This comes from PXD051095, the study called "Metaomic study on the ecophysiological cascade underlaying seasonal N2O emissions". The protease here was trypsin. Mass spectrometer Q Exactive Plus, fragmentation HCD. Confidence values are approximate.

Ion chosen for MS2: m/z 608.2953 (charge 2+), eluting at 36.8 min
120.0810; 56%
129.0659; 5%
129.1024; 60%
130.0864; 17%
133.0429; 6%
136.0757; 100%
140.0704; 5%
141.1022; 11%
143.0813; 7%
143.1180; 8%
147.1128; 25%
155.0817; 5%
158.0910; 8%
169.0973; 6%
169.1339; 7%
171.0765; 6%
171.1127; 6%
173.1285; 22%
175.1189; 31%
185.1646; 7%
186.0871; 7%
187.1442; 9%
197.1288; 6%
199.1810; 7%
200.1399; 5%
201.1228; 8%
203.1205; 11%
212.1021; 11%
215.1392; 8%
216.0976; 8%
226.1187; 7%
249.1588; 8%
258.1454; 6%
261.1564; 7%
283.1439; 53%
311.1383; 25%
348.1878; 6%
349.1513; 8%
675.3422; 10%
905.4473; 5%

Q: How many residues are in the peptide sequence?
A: The peptide is 11 residues long.

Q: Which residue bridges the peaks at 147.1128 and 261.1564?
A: Delta = 114.0436; match: asparagine (N) (residue mass 114.0429).

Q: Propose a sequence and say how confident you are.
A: YFMVAANASNK
P(correct): 99%

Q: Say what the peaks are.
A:
ion	m/z
Imm-Y	136.0757
y1-H2O+	129.1024
Imm-F	120.0810
a2+	283.1439
y1+	147.1128
b2+	311.1383
y1-NH3+	130.0864
y7+	675.3422
internal VA-CO	143.1180
internal AN-CO	158.0910
internal AA	143.0813
internal AN	186.0871
y2+	261.1564
y3+	348.1878
internal VA	171.1127
y9+	905.4473